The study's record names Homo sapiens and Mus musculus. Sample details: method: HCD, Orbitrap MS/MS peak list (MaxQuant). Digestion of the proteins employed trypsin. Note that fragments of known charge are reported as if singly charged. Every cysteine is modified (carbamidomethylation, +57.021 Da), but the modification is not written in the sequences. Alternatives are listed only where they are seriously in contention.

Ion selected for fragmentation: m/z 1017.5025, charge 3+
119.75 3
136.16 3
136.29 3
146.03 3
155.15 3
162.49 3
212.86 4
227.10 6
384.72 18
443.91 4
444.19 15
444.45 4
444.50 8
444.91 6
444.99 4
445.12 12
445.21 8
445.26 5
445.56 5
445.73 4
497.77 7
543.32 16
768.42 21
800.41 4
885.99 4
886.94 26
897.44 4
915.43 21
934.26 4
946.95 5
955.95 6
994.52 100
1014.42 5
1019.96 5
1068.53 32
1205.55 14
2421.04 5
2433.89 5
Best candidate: LGLTEQASDPKPGASTEGSTEPEPQPLTGR (0.60)
Peak labels: y9 994.52, y21++ 1068.53, b9 915.43, y7 768.42, y7++ 384.72, y5 543.32, y9++ 497.77, y19++ 955.95, int. EP 227.10, y19-H2O++ 946.95, b8 800.41